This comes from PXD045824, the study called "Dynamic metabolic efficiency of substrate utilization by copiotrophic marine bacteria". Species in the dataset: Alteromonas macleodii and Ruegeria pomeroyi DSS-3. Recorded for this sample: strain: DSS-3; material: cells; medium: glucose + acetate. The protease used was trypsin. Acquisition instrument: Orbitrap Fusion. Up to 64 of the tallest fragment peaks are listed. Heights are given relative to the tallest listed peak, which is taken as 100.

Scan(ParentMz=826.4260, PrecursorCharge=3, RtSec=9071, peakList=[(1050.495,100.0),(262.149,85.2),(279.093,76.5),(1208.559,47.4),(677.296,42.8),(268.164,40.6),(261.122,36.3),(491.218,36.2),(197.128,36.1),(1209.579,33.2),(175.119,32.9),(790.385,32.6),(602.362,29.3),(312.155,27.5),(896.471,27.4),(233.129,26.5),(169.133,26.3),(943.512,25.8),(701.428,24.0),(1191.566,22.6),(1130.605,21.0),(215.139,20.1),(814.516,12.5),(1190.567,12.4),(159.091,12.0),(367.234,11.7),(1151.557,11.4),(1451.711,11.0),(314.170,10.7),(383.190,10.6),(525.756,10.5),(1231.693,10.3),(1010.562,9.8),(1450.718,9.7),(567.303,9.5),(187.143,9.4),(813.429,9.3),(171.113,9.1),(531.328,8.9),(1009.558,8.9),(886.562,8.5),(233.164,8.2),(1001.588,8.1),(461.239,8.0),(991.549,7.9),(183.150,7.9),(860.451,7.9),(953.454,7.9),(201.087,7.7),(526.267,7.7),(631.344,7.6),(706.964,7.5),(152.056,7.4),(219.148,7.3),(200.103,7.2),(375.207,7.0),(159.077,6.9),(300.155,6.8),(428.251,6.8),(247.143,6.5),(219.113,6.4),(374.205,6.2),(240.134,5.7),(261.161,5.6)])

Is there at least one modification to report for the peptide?
Negative.

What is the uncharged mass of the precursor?
2476.256 Da, from (m/z − 1.00728) × 3.

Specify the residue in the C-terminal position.
Arginine (R).

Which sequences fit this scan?
LTDPVAVAELFLGTPYLWGGDSR [99%]

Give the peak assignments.
159.08 [int(GT)], 159.09 [immonium W], 171.11 [int(VA)], 175.12 [y1], 187.14 [a2], 197.13 [b2-H2O], 201.09 [int(AE)], 215.14 [b2], 233.13 [int(PY-CO)], 233.16 [int(LF-CO)], 261.12 [int(PY)], 261.16 [int(LF)], 262.15 [y2], 268.16 [int(PVA)], 300.16 [int(VAE)], 312.16 [b3-H2O], 314.17 [int(AEL)], 367.23 [int(PVAV)], 374.21 [int(PYL)], 383.19 [int(DPVA)], 461.24 [int(AELF)], 491.22 [y5], 525.76 [y9++], 677.30 [y6], 790.39 [y7], 896.47 [b9], 953.45 [y8], 991.55 [b10-H2O], 1009.56 [b10], 1010.56 [b10 isotope], 1050.50 [y9], 1151.56 [y10], 1190.57 [y11-H2O], 1191.57 [y11-NH3], 1208.56 [y11], 1450.72 [y13-H2O], 1451.71 [y13-NH3]
Apparently also in the isolation window: FVEAGKLDGAAAITEDALVASGLVR (3+, m/z 825.11): 247.14 [b2], 531.33 [y5], 602.36 [y6], 701.43 [y7], 814.52 [y8], 860.45 [b8]